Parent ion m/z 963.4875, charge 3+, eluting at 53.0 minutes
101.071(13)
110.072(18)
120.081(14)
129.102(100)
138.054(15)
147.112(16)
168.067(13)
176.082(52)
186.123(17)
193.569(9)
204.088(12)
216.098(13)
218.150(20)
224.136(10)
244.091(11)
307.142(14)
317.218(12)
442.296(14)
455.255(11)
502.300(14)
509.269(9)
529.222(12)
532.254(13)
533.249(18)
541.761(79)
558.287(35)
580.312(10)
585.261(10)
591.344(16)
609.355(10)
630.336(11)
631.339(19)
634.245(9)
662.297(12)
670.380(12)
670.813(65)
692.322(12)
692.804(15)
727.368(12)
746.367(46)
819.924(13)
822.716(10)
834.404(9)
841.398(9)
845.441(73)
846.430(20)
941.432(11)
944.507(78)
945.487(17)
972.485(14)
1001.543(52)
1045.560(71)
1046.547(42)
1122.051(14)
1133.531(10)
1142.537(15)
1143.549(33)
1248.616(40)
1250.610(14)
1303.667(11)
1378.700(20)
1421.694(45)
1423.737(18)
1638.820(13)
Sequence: [+42.0106]-GKPIHHFLGTSTFSQYTVVDENAVAK (fairly high, 85%); else none of these (very low, 15%)
Modified residues: acetylation on the N-terminus | Formula: C131H198N34O40 | Error: -3.4 ppm | Intensity explained: 33% | Cleavages seen: 9 of 25 | Protein match: All-trans-retinol dehydrogenase [NAD(+)] ADH1B (ADH1B, P00325) | Protein's organism: Homo sapiens | Measured neutral mass: 2887.441 Da | Residues the ladder does not order: G1-Y16, N22-A23
Fragment assignments:
ion	m/z
y1	147.11
y2	218.15
y3	317.22
y5	502.30
y6	631.34
y7	746.37
y8	845.44
y9	944.51
y10	1045.56
y1-18	129.10
imm. Q	101.07
imm. H	110.07
imm. F	120.08

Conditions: Sample from Homo sapiens. The sample: material: liver tissue; method: LC-MS/MS, Q Exactive HF. Protease: trypsin. The method of fragmentation was HCD.